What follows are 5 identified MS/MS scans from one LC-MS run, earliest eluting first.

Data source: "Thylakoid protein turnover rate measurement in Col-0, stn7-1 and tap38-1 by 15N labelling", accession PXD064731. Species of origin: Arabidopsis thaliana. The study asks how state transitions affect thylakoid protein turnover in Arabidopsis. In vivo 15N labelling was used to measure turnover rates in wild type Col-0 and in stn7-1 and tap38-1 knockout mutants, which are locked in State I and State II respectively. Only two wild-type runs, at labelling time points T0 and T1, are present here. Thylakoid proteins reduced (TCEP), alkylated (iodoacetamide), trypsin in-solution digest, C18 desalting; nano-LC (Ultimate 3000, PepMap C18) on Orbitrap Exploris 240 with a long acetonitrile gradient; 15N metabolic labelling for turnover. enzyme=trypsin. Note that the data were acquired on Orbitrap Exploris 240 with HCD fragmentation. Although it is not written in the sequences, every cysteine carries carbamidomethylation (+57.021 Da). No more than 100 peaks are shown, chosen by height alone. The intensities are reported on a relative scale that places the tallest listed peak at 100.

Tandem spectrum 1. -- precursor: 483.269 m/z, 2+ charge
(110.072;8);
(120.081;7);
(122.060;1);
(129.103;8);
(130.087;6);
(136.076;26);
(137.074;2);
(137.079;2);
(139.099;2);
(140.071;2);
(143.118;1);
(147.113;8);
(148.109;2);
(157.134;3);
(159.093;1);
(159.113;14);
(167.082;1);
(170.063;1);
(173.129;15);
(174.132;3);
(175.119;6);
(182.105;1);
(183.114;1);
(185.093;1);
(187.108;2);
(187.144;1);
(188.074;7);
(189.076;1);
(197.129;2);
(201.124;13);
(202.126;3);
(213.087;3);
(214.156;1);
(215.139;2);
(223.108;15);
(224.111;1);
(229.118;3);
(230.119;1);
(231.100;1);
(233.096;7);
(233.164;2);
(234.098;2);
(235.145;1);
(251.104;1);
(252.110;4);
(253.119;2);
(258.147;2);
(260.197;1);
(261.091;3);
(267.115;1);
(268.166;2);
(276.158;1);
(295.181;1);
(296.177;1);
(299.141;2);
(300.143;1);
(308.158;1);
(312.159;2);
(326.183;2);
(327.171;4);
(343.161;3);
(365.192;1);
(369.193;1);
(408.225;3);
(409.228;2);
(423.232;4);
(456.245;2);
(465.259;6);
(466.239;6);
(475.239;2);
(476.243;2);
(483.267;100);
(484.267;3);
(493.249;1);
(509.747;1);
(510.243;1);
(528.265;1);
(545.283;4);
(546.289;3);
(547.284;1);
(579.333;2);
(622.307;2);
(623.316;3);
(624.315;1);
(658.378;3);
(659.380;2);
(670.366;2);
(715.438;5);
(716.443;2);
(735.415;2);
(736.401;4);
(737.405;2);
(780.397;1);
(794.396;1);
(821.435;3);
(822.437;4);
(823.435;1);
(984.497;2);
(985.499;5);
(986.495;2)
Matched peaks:
147.113: y1 +K
260.197: y2 +I
715.438: y6
251.104: b2 +SY
129.103: y1-18
130.087: y1-17
233.096: b2-18
223.108: a2
483.267: parent^2
343.161: DVQ internal
456.245: DVQL internal
136.076: immonium Y
137.079: immonium Y M+1
224.111: a2 M+1
234.098: b2-18 M+1
716.443: y6 M+1
Likeliest peptide: SYDVQLIK
Reliability: 95%
Modifications: none
Chemical formula: C44H72N10O14
Calculated mass: 964.5229 Da

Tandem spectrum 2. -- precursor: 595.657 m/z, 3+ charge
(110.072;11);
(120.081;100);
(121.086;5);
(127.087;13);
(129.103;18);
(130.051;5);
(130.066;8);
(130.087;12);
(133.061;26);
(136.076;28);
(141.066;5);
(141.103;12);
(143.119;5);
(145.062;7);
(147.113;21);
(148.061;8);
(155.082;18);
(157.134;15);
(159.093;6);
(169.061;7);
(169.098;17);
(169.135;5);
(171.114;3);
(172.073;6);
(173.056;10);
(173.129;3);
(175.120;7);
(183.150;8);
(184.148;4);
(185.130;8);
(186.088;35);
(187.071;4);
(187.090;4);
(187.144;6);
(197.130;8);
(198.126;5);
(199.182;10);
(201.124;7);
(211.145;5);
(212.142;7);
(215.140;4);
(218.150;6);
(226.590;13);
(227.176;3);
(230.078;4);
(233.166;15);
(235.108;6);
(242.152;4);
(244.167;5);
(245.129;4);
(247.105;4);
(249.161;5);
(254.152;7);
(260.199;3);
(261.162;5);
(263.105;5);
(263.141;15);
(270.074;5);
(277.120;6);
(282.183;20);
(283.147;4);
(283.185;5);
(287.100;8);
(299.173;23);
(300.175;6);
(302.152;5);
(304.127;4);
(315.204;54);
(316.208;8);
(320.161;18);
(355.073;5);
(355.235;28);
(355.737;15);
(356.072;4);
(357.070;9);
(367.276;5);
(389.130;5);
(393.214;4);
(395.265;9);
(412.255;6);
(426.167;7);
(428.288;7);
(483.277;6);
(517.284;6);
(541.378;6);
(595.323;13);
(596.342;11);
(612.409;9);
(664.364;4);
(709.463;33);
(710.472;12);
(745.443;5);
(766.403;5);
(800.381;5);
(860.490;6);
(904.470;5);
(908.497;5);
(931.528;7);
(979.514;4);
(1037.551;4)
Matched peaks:
147.113: y1 +K
218.150: y2 +A
315.204: y3 +P
428.288: y4 +I
541.378: y5 +L
612.409: y6 +A
709.463: y7 +P
355.235: y7^2
186.088: b2 +AN
299.173: b3 +L
412.255: b4 +L
800.381: b8
129.103: y1-18
130.087: y1-17
201.124: y2-17
169.061: b2-17
282.183: PAL internal
389.130: SGED internal
395.265: PALI internal
120.081: immonium F
121.086: immonium F M+1
187.090: b2 M+1
283.185: PAL internal M+1
300.175: b3 M+1
316.208: y3 M+1
355.737: y7^2 M+1
710.472: y7 M+1
Likeliest peptide: ANLLSGEDFEPALIPAK
Reliability: 99%
Modifications: none
Chemical formula: C81H129N19O26
Calculated mass: 1783.9356 Da

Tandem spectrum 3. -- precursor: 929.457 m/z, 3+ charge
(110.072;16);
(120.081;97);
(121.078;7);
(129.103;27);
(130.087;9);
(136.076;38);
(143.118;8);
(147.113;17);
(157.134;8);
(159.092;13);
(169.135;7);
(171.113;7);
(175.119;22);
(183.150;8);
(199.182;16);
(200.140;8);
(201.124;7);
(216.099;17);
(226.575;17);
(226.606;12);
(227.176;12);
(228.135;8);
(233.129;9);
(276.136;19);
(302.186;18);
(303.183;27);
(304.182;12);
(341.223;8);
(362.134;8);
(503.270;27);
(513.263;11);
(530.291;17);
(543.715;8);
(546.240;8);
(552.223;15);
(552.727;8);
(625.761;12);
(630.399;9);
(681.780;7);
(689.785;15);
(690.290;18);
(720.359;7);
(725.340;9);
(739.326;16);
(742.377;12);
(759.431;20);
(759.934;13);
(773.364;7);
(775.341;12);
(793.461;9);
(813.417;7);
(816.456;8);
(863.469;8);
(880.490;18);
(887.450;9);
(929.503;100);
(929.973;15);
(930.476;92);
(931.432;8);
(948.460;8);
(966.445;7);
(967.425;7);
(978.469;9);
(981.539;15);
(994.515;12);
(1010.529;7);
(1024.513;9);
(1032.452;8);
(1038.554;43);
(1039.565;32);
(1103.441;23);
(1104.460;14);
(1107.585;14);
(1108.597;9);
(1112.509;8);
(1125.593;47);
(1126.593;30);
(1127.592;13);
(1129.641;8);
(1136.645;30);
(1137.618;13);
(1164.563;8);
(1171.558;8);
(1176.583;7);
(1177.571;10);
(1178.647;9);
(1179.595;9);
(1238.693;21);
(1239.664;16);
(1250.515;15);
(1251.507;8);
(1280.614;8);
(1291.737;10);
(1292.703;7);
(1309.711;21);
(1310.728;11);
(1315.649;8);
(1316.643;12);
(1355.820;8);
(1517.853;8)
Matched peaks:
175.119: y1 +R
303.183: y2 +Q
630.399: y5 +TLL
793.461: y6 +Y
880.490: y7 +S
981.539: y8 +T
1038.554: y9 +G
1125.593: y10 +S
1238.693: y11 +L
1309.711: y12 +A
546.240: b4
1103.441: b9
552.223: b9^2
1250.515: b10 +F
625.761: b10^2
689.785: b11^2 +Q
739.326: b12^2 +V
863.469: y7-17
1107.585: y10-18
1292.703: y12-17
543.715: b9-17^2
110.072: immonium H
120.081: immonium F
136.076: immonium Y
552.727: b9^2 M+1
690.290: b11^2 M+1
1039.565: y9 M+1
1108.597: y10-18 M+1
1126.593: y10 M+1
1127.592: y10 M+2
Likeliest peptide: FFHNCPDNAFQVALSGTSYTLLQR
Reliability: 99%
Modifications: only the fixed ones
Chemical formula: C125H184N34O37S
Calculated mass: 2785.3282 Da

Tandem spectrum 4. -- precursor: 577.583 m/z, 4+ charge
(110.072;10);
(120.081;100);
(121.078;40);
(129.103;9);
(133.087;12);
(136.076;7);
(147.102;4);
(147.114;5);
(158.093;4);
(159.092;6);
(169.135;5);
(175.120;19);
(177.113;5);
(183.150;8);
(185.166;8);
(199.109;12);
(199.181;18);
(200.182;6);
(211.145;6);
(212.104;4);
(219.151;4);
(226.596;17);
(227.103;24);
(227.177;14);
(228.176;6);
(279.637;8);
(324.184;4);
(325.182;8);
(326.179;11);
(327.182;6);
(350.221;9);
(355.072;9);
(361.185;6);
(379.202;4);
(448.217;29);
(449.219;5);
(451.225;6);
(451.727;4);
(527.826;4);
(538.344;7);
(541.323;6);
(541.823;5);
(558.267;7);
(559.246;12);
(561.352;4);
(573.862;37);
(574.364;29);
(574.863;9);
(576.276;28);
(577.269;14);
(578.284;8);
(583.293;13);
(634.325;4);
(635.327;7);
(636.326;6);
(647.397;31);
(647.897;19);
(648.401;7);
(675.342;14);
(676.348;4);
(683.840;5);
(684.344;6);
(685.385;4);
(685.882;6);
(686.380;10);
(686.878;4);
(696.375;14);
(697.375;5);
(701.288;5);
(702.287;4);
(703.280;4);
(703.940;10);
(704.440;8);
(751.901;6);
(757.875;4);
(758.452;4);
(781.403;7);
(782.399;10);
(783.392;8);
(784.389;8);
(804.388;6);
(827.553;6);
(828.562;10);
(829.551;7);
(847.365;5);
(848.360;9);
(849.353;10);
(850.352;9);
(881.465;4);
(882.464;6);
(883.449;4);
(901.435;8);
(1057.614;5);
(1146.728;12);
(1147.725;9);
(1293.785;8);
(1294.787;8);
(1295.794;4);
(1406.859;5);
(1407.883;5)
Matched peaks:
175.120: y1 +R
361.185: y3 +AD
448.217: y4 +S
675.342: y6 +VQ
804.388: y7 +E
901.435: y8 +P
451.225: y8^2
350.221: b3 +VLH
538.344: b9^2
1146.728: b10 +A
573.862: b10^2
1293.785: b11 +F
647.397: b11^2
1406.859: b12 +L
703.940: b12^2
158.093: y1-17
558.267: y5-18
559.246: y5-17
279.637: y5-18^2
185.166: a2
183.150: LP-28 internal
199.109: PE-28 internal
211.145: LP internal
227.103: PE internal
110.072: immonium H
120.081: immonium F
449.219: y4 M+1
451.727: y8^2 M+1
574.364: b10^2 M+1
574.863: b10^2 M+2
647.897: b11^2 M+1
648.401: b11^2 M+2
676.348: y6 M+1
704.440: b12^2 M+1
1147.725: b10 M+1
1294.787: b11 M+1
1295.794: b11 M+2
Likeliest peptide: VLHLVRPFLAFLPEVQSADR
Reliability: 99%
Modifications: none
Chemical formula: C108H171N29O27
Calculated mass: 2306.2899 Da

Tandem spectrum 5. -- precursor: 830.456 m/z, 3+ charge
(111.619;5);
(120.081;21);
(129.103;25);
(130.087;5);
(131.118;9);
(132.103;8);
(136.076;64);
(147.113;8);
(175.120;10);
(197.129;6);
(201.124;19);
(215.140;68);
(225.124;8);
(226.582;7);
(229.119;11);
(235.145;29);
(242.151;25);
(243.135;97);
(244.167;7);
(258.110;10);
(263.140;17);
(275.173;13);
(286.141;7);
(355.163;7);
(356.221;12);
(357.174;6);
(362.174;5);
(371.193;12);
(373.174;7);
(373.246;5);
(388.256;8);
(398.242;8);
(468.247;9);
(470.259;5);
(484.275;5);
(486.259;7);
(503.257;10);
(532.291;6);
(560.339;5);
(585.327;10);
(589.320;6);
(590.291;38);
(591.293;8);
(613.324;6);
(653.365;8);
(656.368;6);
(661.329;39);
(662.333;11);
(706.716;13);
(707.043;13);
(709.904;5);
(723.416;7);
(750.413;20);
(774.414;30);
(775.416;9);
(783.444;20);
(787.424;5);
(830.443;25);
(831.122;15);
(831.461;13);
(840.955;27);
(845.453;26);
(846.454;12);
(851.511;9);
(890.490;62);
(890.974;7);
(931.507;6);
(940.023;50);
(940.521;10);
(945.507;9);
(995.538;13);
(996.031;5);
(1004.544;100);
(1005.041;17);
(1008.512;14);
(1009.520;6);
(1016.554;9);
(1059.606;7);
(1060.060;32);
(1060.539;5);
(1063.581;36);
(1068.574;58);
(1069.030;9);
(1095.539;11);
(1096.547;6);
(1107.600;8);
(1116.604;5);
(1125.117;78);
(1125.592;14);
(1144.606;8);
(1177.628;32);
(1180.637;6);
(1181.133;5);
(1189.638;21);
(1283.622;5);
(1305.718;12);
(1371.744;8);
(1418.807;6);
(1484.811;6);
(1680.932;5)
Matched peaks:
147.113: y1 +K
244.167: y2 +P
945.507: y8
1016.554: y9 +A
1144.606: y10 +Q
1371.744: y12 +NL
1484.811: y13 +L
263.140: b2 +VY
129.103: y1-18
130.087: y1-17
235.145: a2
136.076: immonium Y
Likeliest peptide: VYLSSNDLLLNLQAMDLDVKPK
Reliability: 90%
Modifications: none
Chemical formula: C111H185N27O35S
Calculated mass: 2488.3247 Da
Probable second peptide in the scan: DLGSLVAFEDGTSTSYALASAQER (3+), giving y1 175.120, b2 229.119, b3 286.141, b4 373.174, b5 486.259, y4 503.257, b6 585.327, y5 590.291, y6 661.329, y7 774.414, y8 845.453, y9 1008.512, y10 1095.539, y12 1283.622